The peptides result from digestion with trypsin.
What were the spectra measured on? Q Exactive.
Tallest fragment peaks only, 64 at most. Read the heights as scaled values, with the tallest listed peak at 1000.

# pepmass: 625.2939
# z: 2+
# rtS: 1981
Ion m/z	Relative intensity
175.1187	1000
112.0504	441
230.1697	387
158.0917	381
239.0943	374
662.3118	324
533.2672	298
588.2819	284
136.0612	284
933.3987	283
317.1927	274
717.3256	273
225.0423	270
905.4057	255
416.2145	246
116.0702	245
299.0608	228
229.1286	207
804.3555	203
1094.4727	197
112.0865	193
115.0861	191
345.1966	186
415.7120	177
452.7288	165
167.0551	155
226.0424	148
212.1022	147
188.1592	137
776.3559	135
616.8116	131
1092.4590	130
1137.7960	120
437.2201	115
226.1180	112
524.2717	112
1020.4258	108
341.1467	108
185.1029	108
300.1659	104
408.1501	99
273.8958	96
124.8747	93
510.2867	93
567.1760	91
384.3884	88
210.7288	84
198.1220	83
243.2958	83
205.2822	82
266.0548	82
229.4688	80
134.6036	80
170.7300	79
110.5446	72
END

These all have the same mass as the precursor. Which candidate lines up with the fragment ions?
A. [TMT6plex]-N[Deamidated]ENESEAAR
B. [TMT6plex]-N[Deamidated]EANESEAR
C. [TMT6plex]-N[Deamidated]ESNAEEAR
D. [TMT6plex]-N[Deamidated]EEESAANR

A fits best. The number of matched b and y ions is 10 for A, 4 for B, 4 for C and 4 for D.

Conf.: almost certain, 99%
Peak assignments:
112.0865	imm R-NH3
158.0917	y1-NH3
175.1187	y1
229.1286	y2-NH3
230.1697	intact tag
300.1659	y3-NH3
317.1927	y3
345.1966	b1
533.2672	y5
588.2819	b3
662.3118	y6
717.3256	b4
776.3559	y7
804.3555	b5
905.4057	a6
933.3987	b6